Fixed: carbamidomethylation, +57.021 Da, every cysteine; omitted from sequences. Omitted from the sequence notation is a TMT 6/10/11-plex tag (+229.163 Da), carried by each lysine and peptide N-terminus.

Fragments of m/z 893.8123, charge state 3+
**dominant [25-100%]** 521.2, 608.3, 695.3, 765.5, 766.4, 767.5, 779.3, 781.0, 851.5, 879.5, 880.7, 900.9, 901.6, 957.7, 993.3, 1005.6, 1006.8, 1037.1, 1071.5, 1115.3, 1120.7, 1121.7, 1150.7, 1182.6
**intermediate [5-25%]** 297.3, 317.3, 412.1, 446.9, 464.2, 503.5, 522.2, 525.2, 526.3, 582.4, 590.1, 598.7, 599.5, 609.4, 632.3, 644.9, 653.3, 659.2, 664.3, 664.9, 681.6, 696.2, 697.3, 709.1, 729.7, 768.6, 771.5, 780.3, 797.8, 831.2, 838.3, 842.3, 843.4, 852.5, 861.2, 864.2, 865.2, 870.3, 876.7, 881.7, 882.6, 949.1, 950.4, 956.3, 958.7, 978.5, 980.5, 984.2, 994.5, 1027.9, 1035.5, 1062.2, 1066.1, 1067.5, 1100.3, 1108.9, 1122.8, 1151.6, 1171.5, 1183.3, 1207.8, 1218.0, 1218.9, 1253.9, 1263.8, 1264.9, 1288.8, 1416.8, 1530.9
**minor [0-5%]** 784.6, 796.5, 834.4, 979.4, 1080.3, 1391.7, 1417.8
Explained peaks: 317.3: y3+ | 464.2: y4+ | 521.2: y5+ | 608.3: y6+ | 695.3: y7+ | 766.4: y8+ | 879.5: y9+ | 978.5: y10+ | 1035.5: y11+ | 1150.7: y12+ | 1263.8: y13+ | 1391.7: y14+ | 838.3: y17++ | 779.3: b5+ | 1005.6: b7+ | 1120.7: b8+ | 1288.8: b10+ | 1416.8: b11+ | 709.1: b11++ | 765.5: b12++ | 851.5: b14++ | 900.9: b15++ | 957.7: b16++ | 993.3: b17++ | 1080.3: b19++ | 1182.6: b21++ | 1218.0: b22++ | 984.2: b17-H2O++ | 632.3: b4+ or y13++ | 522.2: y5+ iso1 | 609.4: y6+ iso1 | 696.2: y7+ iso1 | 767.5: y8+ iso1 | 780.3: b5+ iso1 | 1006.8: b7+ iso1 | 1121.7: b8+ iso1 | 1151.6: y12+ iso1 | 1264.9: y13+ iso1 | 1417.8: b11+ iso1
Interpretation: VSESFLLDPAQIDGVIASSGFAAR
Probability correct: 99%
Calculated monoisotopic mass: 2678.4118 Da; Share of listed intensity explained: 64%; Backbone bonds with an ion: 16 of 23; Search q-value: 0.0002; Protein match: Dynein heavy chain 5 (PAPYR_5946, A0ABQ8UM14); Position in protein: 50-73; Order not shown by the fragments: V1-F5, P9-A10, A23-R24

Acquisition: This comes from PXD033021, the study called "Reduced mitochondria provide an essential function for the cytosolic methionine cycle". The specimen is from Paratrimastix pyriformis. Sample conditions: material: cells; tmt channels: differential centrifugation subcellular fractions (LOPIT). Digestion protease: trypsin. Instrument = Orbitrap Fusion; fragmentation = CID. Low-resolution MS/MS; allow 0.5 m/z on fragment masses.